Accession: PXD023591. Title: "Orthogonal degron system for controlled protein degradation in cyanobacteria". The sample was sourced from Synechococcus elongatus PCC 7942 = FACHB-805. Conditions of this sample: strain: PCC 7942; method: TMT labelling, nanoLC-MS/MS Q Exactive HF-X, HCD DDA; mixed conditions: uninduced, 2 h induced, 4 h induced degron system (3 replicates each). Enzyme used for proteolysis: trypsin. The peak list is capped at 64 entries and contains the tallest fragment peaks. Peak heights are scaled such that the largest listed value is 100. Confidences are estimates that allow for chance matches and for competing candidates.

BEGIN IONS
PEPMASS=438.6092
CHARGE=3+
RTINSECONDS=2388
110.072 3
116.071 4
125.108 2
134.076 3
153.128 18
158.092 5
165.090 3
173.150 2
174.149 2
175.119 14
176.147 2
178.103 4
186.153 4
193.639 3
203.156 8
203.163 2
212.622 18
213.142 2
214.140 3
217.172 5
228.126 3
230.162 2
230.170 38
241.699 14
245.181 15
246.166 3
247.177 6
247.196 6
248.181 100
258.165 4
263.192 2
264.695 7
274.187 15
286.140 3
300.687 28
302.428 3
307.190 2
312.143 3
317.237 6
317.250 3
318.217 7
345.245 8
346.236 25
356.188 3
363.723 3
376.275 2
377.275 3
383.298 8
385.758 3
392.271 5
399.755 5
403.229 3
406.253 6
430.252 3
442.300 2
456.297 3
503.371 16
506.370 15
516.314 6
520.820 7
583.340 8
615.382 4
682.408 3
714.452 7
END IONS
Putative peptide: [TMT6plex]-RVDVVLEVR
P(correct): 99%
PTMs: a TMT 6/10/11-plex tag on the N-terminus
Intensity explained: 28%
Organism: Synechococcus elongatus
Interpreted peaks: 175.119: y1+, 274.187: y2+, 403.229: y3+, 516.314: y4+, 615.382: y5+, 714.452: y6+, 193.639: b1++, 300.687: b3++, 399.755: b5++, 456.297: b6++, 520.820: b7++, 158.092: y1-NH3+, 583.340: b3-NH3+, 682.408: b4-NH3+, 230.170: tag ion